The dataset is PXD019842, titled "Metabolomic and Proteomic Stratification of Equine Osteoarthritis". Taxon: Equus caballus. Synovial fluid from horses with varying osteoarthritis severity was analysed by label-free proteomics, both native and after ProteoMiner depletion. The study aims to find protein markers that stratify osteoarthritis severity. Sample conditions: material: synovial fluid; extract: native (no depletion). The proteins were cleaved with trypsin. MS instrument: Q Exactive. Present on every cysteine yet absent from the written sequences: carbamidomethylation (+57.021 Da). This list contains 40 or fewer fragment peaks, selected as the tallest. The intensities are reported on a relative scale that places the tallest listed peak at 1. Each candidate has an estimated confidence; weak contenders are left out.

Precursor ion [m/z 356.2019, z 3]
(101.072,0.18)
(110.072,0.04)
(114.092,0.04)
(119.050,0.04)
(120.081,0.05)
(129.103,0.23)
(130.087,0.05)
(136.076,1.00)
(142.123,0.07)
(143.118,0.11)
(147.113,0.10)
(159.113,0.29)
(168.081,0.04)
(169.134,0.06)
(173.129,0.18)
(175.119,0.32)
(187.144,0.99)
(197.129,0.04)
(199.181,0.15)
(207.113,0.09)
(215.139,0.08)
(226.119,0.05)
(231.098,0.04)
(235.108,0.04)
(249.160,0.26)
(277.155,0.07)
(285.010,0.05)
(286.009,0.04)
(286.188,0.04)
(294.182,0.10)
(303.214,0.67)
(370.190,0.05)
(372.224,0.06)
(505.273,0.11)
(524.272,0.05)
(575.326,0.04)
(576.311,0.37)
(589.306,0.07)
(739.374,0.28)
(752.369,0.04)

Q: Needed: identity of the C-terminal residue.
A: Arginine, symbol R.

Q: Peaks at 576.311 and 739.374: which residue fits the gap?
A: The residue mass of tyrosine (Y) is 163.063, which matches the gap of 163.063.

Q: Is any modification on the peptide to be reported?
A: Yes, report deamidation on N7.

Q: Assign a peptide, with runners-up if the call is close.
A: TLIYASN[+0.9840]KR (99%)

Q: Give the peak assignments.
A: 136.076 (immonium Y); 175.119 (y1); 187.144 (a2); 197.129 (b2-H2O); 207.113 (int. YA-CO); 215.139 (b2); 235.108 (int. YA); 249.160 (int. IY-CO); 277.155 (int. IY); 286.188 (y2-NH3); 303.214 (y2); 370.190 (y6^2+); 505.273 (y4); 576.311 (y5); 739.374 (y6)

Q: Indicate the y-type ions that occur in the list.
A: y1, y2, y4, y5 and y6.

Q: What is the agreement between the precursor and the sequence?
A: That is an error of +1.9 ppm, since the calculated m/z is 356.2012.

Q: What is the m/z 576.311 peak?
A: Identity of m/z 576.311: y5 - the last 5 residues (ASNKR), charge 1+.